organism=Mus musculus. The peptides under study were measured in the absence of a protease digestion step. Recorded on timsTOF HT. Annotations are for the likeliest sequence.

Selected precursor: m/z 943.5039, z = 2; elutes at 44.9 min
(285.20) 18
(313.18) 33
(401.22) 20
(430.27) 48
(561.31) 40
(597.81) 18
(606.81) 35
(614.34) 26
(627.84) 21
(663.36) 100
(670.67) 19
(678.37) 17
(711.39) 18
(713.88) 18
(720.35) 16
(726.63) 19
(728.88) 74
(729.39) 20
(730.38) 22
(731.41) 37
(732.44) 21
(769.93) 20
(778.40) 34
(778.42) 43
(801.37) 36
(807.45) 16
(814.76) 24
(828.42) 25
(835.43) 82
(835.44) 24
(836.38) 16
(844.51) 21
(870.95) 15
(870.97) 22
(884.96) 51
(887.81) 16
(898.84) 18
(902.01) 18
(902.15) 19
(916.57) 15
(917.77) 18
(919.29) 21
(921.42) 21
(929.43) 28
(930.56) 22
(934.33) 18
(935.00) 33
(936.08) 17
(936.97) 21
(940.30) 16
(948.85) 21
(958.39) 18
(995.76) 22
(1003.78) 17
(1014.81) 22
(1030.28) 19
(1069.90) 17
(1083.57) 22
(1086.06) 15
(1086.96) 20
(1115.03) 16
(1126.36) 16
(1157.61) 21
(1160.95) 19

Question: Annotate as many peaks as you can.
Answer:
mz,ion
430.27,y5
561.31,y6 +M
731.41,y8 +GL
844.51,y9 +I
801.37,b8
929.43,b10 +GA
606.81,b13(2+) +IIG
663.36,b14(2+) +L
728.88,b15(2+) +M
778.42,b16(2+) +V
835.43,b18(2+) +GG
884.96,b19(2+) +V
597.81,b13-H2O(2+)
720.35,b15-NH3(2+)
935.00,prec-NH3(2+)
401.22,internal GLMV

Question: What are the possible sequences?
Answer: AEDVGSNKGAIIGLMVGGVV
Confidence: 99%

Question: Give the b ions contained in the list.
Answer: b8, b10, b13, b14, b15, b16, b18 and b19.

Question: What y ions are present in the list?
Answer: y5, y6, y8 and y9.

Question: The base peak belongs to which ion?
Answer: Ion: b14(2+). m/z: 663.36. Corresponds to the first 14 residues (AEDVGSNKGAIIGL), charge 2+.